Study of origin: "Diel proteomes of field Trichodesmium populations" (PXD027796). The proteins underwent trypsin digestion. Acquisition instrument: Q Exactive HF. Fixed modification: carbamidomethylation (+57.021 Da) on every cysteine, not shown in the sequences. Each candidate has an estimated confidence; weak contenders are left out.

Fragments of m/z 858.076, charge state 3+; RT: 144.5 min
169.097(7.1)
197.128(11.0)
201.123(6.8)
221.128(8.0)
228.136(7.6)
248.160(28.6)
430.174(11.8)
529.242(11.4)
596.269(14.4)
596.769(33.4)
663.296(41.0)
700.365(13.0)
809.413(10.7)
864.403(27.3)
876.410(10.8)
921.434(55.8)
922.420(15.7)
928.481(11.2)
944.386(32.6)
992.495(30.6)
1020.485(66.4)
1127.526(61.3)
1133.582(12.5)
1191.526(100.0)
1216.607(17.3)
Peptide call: LRAM[Oxidation]FNDGVLTFPAM[Oxidation]NVNDADTK
Certainty: 90%
Competing matches: -
Monoisotopic mass: 2571.2098 Da
Explained intensity: 77%
Measured neutral mass: 2571.206 Da
Order not fixed by the main ion series: L1-D7, T11-F12, P13-M15, N16-V17, N18-D21, T22-K23
Fragment ions: [(169.097, "PA internal"), (248.160, "y2"), (430.174, "PAM[Oxidation]N internal"), (529.242, "PAM[Oxidation]NV internal"), (596.269, "y11^2"), (663.296, "y6"), (864.403, "b7"), (876.410, "y8"), (921.434, "b8"), (992.495, "a9"), (1020.485, "b9"), (1127.526, "y11-CH4SO"), (1133.582, "b10"), (1191.526, "y11"), (1216.607, "b11-H2O")]